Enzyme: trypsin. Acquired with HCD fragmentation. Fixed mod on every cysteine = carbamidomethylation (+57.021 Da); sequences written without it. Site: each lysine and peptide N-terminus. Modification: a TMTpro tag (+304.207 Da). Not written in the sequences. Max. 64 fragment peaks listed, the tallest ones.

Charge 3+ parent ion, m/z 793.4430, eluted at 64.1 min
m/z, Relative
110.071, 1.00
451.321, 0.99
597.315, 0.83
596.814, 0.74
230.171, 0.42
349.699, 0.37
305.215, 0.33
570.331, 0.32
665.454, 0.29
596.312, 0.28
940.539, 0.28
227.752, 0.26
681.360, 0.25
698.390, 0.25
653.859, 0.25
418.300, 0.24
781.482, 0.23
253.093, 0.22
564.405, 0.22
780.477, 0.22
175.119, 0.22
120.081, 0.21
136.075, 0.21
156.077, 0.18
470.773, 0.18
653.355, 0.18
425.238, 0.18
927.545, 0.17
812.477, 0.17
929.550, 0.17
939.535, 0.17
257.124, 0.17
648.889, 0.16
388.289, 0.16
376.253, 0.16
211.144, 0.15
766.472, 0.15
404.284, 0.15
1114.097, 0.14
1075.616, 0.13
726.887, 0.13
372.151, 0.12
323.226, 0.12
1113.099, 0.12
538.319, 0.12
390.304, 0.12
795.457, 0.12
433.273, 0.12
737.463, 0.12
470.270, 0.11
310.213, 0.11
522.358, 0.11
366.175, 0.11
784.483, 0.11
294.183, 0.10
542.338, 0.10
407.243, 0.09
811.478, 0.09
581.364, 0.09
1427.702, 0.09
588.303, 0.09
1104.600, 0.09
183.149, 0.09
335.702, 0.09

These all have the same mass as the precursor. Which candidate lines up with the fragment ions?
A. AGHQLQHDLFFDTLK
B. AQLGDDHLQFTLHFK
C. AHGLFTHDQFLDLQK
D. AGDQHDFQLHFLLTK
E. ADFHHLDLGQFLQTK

Answer: A (AGHQLQHDLFFDTLK). Match counts for b and y ions: 14 for A, 3 for B, 3 for C, 4 for D and 2 for E.

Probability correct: 99%
Assigned peaks: immonium H at 110.071, y1 at 451.321, b4++ at 349.699, tag ion at 305.215, b3 at 570.331, y3 at 665.454, b8++ at 596.312, b4-NH3 at 681.360, b4 at 698.390, y2 at 564.405, y4 at 780.477, immonium F at 120.081, y5 at 927.545, b6 at 939.535, b1 at 376.253, b2 at 433.273, b6++ at 470.270, int(HDL) at 366.175, a3 at 542.338, b5 at 811.478